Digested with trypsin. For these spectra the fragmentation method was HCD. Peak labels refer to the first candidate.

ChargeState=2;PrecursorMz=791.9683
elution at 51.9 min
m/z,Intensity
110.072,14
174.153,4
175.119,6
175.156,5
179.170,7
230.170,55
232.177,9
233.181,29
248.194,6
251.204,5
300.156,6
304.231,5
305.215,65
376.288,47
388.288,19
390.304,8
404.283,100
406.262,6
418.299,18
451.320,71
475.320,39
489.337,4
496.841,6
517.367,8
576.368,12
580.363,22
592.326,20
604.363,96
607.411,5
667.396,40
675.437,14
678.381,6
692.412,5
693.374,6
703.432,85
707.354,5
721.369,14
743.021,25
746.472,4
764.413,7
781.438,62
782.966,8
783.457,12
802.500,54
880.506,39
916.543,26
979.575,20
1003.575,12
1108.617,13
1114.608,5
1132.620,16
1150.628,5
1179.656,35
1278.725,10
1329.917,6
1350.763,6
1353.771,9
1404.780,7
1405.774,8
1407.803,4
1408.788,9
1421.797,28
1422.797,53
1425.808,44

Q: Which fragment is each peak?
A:
* 404.283 = b1
* 604.363 = b3
* 703.432 = b4
* 451.320 = y1
* 305.215 = tag ion
* 781.438 = y4
* 802.500 = b5
* 376.288 = a1
* 667.396 = y3
* 475.320 = b2
* 880.506 = y5
* 1179.656 = y8
* 916.543 = b6
* 580.363 = y2
* 979.575 = y6
* 1132.620 = b8
* 675.437 = a4
* 1108.617 = y7
* 576.368 = a3
* 783.457 = parent-NH3 2+
* 1003.575 = b7
* 782.966 = parent-H2O 2+
* 764.413 = y4-NH3
* 300.156 = internal AEV
* 1114.608 = b8-H2O

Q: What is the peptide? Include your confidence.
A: {"[+304.2071]-VAEVVNSEK[+304.2071]": "almost certain, 99%"}

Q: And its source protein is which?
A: Dedicator of cytokinesis protein 10 (DOCK10, Q96BY6, Homo sapiens), residues 1863 to 1871.